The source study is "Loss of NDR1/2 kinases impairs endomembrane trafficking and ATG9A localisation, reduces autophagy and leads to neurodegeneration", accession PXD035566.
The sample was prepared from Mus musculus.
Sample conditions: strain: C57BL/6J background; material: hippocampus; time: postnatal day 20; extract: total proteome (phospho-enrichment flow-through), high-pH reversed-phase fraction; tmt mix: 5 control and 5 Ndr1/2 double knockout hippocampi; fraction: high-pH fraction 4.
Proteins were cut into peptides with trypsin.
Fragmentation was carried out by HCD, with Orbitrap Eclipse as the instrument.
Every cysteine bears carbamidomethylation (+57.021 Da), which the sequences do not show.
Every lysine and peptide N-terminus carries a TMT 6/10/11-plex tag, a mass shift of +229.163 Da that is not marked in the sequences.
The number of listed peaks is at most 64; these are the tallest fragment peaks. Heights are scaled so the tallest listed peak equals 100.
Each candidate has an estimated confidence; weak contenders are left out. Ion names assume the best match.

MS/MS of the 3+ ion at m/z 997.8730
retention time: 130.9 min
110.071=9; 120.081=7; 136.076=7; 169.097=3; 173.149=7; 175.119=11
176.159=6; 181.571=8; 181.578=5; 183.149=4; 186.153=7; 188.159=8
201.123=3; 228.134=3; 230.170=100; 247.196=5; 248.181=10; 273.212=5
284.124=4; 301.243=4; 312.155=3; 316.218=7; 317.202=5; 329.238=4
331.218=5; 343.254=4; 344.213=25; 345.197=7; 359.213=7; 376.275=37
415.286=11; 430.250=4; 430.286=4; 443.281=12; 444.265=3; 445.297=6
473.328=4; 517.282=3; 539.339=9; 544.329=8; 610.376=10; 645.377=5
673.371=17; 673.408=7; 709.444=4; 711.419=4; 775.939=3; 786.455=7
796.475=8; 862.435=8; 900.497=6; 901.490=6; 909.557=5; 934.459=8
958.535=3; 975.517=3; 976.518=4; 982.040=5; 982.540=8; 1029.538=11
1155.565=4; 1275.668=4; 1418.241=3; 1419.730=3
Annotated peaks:
ion	m/z
y(1)+ +K	376.275
y(2)+ +Y	539.339
y(3)+ +A	610.376
y(4)+ +V	709.444
y(5)+ +S	796.475
y(6)+ +L	909.557
y(10)++	711.419
y(11)++ +E	775.939
y(15)++	982.040
b(1)+ +N	344.213
b(2)+ +V	443.281
b(3)+ +T	544.329
b(4)+ +E	673.371
b(5)+ +L	786.455
b(6)+ +N	900.497
b(7)+ +E	1029.538
a(1)+	316.218
a(2)+	415.286
a(4)+	645.377
Y immonium	136.076
intact tag	230.170
y(15)++ iso1	982.540
Top candidate: NVTELNEPLSN(+0.98)EERNLLSVAYK
Match confidence: 85%
Chemical formula: C125[13C]8H217N31[15N]2O44
Theoretical neutral mass: 2990.5966 Da
From protein: 14-3-3 protein gamma (Ywhag, P61982)
Location: 29-50